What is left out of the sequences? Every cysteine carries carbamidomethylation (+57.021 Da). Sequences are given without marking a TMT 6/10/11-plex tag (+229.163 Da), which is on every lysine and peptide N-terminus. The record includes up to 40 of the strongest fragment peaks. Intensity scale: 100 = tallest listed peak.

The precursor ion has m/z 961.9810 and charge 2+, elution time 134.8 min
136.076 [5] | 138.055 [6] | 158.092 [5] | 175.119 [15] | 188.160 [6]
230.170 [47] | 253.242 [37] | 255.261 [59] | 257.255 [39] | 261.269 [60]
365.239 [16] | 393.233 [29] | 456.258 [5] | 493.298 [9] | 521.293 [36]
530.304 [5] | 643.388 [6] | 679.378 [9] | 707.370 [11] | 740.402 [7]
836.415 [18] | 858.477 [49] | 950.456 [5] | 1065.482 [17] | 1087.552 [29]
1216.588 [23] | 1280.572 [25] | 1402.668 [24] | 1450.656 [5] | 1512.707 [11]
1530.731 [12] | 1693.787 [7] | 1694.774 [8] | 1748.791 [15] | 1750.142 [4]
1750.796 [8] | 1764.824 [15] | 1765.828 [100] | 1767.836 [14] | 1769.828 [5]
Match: YQWEGGDTNIGNALR 0.99
Precursor mass error: -0.6 ppm; Intensity explained: 52%; Bonds covered: 9 of 14; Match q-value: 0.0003; Protein's organism: Mytilus galloprovincialis
Marked peaks: 175.119 y1 | 530.304 y5 | 643.388 y6 | 858.477 y8 | 1087.552 y11 | 1216.588 y12 | 1402.668 y13 | 1530.731 y14 | 393.233 b1 | 521.293 b2 | 707.370 b3 | 836.415 b4 | 950.456 b6 | 1065.482 b7 | 1280.572 b9 | 158.092 y1-NH3 | 456.258 y4-NH3 | 740.402 y7-NH3 | 1512.707 y14-H2O | 365.239 a1 | 493.298 a2 | 679.378 a3 | 136.076 imm Y | 230.170 whole tag

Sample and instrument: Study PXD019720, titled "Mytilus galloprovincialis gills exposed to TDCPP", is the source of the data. Species of origin: Mytilus galloprovincialis. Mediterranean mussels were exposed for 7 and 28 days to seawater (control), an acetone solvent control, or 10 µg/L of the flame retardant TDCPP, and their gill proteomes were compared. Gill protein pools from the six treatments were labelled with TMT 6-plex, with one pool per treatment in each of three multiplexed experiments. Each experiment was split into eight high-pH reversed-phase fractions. Sample details: run type: fraction series; material: gills; mixed conditions: control, solvent control (acetone) and TDCPP 10 µg/L at 7 and 28 days; extract: high pH reversed-phase peptide fraction; fraction: fraction 4. The enzyme used for digestion was trypsin. Acquired on LTQ Orbitrap Elite.